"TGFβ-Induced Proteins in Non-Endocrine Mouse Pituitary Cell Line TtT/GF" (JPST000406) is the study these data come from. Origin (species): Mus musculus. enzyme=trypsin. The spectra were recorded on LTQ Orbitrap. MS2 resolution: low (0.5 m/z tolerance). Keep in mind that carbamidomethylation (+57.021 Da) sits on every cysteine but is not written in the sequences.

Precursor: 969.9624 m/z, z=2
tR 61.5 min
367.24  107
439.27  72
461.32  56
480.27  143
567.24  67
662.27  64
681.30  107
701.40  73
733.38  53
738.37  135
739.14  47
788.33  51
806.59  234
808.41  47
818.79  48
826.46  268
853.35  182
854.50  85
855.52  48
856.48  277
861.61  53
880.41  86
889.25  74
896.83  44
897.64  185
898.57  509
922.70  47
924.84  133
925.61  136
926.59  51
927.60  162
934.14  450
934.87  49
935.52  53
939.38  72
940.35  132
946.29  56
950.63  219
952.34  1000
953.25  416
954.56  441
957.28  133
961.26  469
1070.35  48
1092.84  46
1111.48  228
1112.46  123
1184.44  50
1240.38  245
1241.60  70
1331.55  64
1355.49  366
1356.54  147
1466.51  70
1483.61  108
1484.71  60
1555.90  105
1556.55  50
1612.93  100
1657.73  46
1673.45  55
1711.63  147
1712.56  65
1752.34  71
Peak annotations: 367.24 is y3, 480.27 is y4, 567.24 is b5-NH3, 681.30 is b6-H2O, 733.38 is y12-H2O++, 738.37 is y6, 853.35 is y7, 854.50 is y7 M+1, 856.48 is y14++, 896.83 is y15-H2O++, 939.38 is b8-H2O, 940.35 is b8-NH3, 957.28 is b8, 961.26 is precursor-H2O++, 1111.48 is y9, 1112.46 is y9 M+1, 1184.44 is b10-NH3, 1240.38 is y10, 1355.49 is y11, 1356.54 is y11 M+1, 1466.51 is y12-NH3, 1483.61 is y12, 1484.71 is y12 M+1, 1673.45 is b14, 1711.63 is y14, 1712.56 is y14 M+1
Candidate peptides:
1. QVVEQDEEEDEELTLK(+6.02): 99%
Modified residues: a heavy SILAC label on K16; Chemical formula: C74[13C]6H129N19O36; Calculated monoisotopic mass: 1937.9049 Da; Error: +2.8 ppm; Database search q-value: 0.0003; Protein: Presenilin-1 (Psen1, P49769); Residues: 61-76; Measured neutral mass: 1937.910 Da